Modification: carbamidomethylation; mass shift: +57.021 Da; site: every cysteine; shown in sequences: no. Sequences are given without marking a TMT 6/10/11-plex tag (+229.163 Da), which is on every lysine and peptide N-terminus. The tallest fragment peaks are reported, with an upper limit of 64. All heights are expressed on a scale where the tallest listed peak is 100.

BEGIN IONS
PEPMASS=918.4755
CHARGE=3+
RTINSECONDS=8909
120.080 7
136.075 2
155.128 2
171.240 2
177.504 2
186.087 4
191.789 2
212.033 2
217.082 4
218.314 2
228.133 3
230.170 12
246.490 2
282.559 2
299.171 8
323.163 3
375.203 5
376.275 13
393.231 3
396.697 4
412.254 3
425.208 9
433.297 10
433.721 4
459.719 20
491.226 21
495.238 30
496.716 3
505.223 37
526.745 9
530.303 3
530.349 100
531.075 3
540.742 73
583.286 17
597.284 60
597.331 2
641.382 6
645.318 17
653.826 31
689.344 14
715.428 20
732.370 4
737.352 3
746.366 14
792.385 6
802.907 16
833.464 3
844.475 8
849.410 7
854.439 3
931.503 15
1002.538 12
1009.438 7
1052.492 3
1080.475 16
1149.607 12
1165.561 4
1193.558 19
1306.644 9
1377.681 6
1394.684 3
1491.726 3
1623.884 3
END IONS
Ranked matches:
1. YHDFGCALLANLFASEGQPGK, very high
Mods: only the fixed ones
Elemental formula: C119[13C]8H191N29[15N]2O35S
Precursor error: -0.1 ppm
Share of listed intensity explained: 80%
Bond coverage: 18 of 20
From protein: Chromosome 11 open reading frame 54 (CD1H11orf54, A0ABI7XIT2)
Position in protein: 132-152
Protein's organism: Felis catus
Measured neutral mass: 2752.405 Da
Residues whose order the peaks leave open: H2-D3, G17-Q18
Explained peaks:
376.275,y1 +K
433.297,y2 +G
530.349,y3 +P
715.428,y5 +GQ
844.475,y6 +E
931.503,y7 +S
1002.538,y8 +A
1149.607,y9 +F
393.231,b1 +Y
645.318,b3 +HD
323.163,b3²⁺
792.385,b4 +F
396.697,b4²⁺
849.410,b5 +G
425.208,b5²⁺
1009.438,b6 +C
505.223,b6²⁺
1080.475,b7 +A
540.742,b7²⁺
1193.558,b8 +L
597.284,b8²⁺
1306.644,b9 +L
653.826,b9²⁺
1377.681,b10 +A
689.344,b10²⁺
1491.726,b11 +N
746.366,b11²⁺
802.907,b12²⁺ +L
641.382,y4-NH3
1165.561,a8
186.087,int AN
217.082,int SE
228.133,int NL
299.171,int LAN
375.203,int NLF
412.254,int LLAN
120.080,immonium F
136.075,immonium Y
230.170,cleaved tag

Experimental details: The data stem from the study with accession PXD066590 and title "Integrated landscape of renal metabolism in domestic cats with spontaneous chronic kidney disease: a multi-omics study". The biological source of the sample is Felis catus. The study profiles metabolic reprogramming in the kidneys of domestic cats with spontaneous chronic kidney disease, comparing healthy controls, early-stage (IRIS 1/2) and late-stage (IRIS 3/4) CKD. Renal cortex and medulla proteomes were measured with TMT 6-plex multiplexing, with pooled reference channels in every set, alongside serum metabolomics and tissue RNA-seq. Sample conditions: material: kidney medulla. enzyme=trypsin. Instrument of acquisition: Orbitrap Fusion Lumos.